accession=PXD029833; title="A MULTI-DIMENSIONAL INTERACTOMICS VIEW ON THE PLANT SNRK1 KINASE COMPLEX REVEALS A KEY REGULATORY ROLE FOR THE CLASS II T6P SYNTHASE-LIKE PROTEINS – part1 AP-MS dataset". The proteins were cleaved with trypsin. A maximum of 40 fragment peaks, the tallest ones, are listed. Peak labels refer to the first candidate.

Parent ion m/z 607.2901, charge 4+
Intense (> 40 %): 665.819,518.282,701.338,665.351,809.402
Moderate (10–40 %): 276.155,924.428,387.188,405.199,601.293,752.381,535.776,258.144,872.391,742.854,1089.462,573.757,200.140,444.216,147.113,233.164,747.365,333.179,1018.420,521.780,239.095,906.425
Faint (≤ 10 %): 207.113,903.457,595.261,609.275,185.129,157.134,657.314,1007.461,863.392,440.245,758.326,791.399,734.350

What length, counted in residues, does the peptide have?
It has 21 residues.

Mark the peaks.
- y1 +K, 147.113
- y2 +E, 276.155
- y3 +E, 405.199
- y4 +I, 518.282
- y5 +F, 665.351
- y5++, 333.179
- y6 +S, 752.381
- y7 +G, 809.402
- y8 +D, 924.428
- b2 +IA, 185.129
- b9++, 535.776
- b10++ +M, 601.293
- b11++ +E, 665.819
- b11+++, 444.216
- b12++ +A, 701.338
- y2-H2O, 258.144
- y3-H2O, 387.188
- y7-H2O, 791.399
- y8-H2O, 906.425
- y9-H2O, 1007.461
- b13-H2O++, 742.854
- b16-H2O++, 872.391
- a2, 157.134
- internal AK, 200.140
- internal PVM(+15.99)NHY, 758.326

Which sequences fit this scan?
IAKPVM(+15.99)NHYMEATDGSFIEEK
Confidence in the match: 95%

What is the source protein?
Probable alpha,alpha-trehalose-phosphate synthase [UDP-forming] 11 (TPS11, Q9ZV48), residues 676 to 696; number of other genes with the same peptide: 3.

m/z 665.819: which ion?
Peak at m/z 665.819, assigned b11++: the first 11 residues (IAKPVMNHYME), charge 2+.

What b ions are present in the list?
b2, b9, b10, b11 and b12.

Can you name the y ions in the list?
y1, y2, y3, y4, y5, y6, y7 and y8.